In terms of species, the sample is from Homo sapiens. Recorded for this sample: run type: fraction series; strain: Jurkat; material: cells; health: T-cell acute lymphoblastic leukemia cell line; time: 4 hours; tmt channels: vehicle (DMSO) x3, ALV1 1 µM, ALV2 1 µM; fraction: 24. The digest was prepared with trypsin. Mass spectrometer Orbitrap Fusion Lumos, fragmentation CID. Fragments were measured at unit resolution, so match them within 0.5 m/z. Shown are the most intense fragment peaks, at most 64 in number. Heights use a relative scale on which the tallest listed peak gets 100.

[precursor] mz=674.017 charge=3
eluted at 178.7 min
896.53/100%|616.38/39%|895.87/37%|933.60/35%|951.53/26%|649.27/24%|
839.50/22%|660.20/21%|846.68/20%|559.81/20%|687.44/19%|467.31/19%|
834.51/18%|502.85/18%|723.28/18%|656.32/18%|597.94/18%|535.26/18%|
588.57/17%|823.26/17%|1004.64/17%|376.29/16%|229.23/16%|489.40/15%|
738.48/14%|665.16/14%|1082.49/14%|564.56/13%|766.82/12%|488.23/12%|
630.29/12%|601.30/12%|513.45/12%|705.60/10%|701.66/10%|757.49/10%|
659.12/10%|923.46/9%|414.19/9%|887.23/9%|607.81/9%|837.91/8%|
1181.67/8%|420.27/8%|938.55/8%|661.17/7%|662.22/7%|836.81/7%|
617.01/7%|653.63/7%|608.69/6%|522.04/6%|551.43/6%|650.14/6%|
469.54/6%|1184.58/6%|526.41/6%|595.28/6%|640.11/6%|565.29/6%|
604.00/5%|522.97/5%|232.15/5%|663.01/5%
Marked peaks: 488.23 [y4], 601.30 [y5], 738.48 [y6], 839.50 [y7], 420.27 [y7++], 938.55 [y8], 535.26 [y9++], 1184.58 [y10], 649.27 [y11++], 723.28 [b4], 951.53 [b6], 1082.49 [b7], 1181.67 [b8], 766.82 [b11++], 526.41 [y9-H2O++], 933.60 [b6-H2O], 923.46 [b14++ or a6]
Best hit: (+229.16)-TYNDIDMVTHLLAER
ID confidence: firm
Competing matches: -
Formula: C85[13C]4H143N22[15N]O28S; Calculated mass: 2019.0298 Da; Matched intensity: 27%; Backbone bonds with an ion: 8 of 14; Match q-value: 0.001; Protein: Trafficking kinesin-binding protein 2 (TRAK2, O60296); Neutral mass: 2019.029 Da